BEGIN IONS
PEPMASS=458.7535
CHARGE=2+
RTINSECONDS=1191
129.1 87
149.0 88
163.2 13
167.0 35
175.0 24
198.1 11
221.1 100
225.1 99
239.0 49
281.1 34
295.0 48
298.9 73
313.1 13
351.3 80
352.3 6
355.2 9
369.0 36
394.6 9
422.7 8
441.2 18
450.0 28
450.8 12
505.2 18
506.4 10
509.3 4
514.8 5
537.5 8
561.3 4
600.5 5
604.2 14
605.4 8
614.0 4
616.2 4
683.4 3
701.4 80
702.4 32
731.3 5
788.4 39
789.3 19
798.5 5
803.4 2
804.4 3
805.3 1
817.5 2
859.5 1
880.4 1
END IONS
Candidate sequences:
1. KSPVGSWR (near certain)
PTMs: none; Monoisotopic mass: 915.4926 Da; Precursor mass error: -0.2 ppm; Matched intensity: 36%; Bonds covered: 5 of 7; Source protein: Rho GTPase-activating protein 32 (Arhgap32, Q811P8); Protein's organism: Mus musculus; Observed mass: 915.492 Da
Fragment annotation:
| m/z | ion |
|---|---|
| 175.0 | y(1)+ |
| 198.1 | b(2)-H2O+ |
| 295.0 | b(3)-H2O+ |
| 313.1 | b(3)+ |
| 351.3 | y(6)++ |
| 394.6 | y(7)++ |
| 450.0 | prec-H2O++ |
| 505.2 | y(4)+ |
| 604.2 | y(5)+ |
| 683.4 | y(6)-H2O+ |
| 701.4 | y(6)+ |
| 702.4 | y(6)+ isotope |
| 788.4 | y(7)+ |
| 789.3 | y(7)+ isotope |

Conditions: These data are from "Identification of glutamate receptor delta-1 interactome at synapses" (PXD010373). Species: Mus musculus. Sample conditions: strain: Swiss; material: brain synaptic membrane fraction; time: postnatal day 15; extract: immunoprecipitation, on-bead tryptic digest. The proteins had been digested by trypsin. Run on Orbitrap Fusion Lumos, fragmented with HCD. Fragment masses are of low resolution, good to about 0.5 m/z.